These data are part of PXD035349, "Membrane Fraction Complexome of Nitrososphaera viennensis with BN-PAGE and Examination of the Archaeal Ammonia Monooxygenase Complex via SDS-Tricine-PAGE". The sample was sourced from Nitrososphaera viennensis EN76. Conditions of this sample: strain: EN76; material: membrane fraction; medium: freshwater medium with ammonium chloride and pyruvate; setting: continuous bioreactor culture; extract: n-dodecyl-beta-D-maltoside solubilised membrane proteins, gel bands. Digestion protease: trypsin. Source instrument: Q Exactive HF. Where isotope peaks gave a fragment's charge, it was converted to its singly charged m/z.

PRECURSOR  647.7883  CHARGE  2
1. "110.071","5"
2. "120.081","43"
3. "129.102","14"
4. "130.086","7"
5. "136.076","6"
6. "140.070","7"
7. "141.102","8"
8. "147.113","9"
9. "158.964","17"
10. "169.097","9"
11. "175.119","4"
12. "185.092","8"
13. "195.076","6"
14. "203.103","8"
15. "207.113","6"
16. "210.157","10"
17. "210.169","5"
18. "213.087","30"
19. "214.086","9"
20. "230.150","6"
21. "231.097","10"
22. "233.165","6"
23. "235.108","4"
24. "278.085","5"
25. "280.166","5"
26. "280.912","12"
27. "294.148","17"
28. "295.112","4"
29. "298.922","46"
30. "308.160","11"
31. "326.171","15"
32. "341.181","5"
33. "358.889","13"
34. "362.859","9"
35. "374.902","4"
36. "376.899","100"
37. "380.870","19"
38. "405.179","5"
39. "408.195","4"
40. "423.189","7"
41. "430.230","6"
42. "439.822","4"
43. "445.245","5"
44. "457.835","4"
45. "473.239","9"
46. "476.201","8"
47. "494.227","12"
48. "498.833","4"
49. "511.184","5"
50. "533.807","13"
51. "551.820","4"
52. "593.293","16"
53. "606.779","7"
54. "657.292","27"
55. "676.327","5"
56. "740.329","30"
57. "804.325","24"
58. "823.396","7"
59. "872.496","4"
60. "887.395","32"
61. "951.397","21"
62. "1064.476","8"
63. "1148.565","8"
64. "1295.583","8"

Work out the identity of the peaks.
y1 +K at 147.113; y2 +M(+15.99) at 294.148; y3 +E at 423.189; y4 +A at 494.227; y5 +Y at 657.292; y6 +M(+15.99) at 804.325; y7 +F at 951.397; y7++ at 476.201; y8 +L at 1064.476; b2 +ET at 231.097; y1-H2O at 129.102; y1-NH3 at 130.086; y2-CH4SO at 230.150; y3-H2O at 405.179; y4-CH4SO at 430.230; y5-CH4SO at 593.293; y6-CH4SO at 740.329; y7-CH4SO at 887.395; b2-H2O at 213.087; b3-H2O at 326.171; b4-H2O at 473.239; a2 at 203.103; int. LFM(+15.99) at 408.195; int. M(+15.99)YAE at 511.184; imm F at 120.081; imm Y at 136.076

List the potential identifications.
ETLFM(+15.99)YAEM(+15.99)K
Posterior probability: 0.99
Could also be: n/a